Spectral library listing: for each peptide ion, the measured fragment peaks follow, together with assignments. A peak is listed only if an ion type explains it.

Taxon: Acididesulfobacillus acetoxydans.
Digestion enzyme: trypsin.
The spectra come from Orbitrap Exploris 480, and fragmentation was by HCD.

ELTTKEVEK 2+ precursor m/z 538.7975
102.056(9.3) [a1]
129.103(100.0) [y1-H2O]
130.087(17.6) [y1-NH3]
147.114(35.1) [y1]
215.140(54.4) [a2]
225.125(4.8) [b2-H2O]
243.135(9.6) [b2]
258.147(7.9) [y2-H2O]
276.157(7.5) [y2]
326.172(6.0) [b3-H2O]
417.732(18.4) [y7++]
474.276(11.3) [y8++]
486.255(6.2) [y4-H2O]
504.271(9.5) [y4]
529.793(83.1) [parent-H2O++]
684.358(10.1) [b6-H2O]
702.370(5.7) [b6]
733.413(23.0) [y6]
783.425(6.3) [b7-H2O]
801.438(5.5) [b7]
834.459(52.8) [y7]
930.485(5.2) [b8]
Conf.: near certain, 99%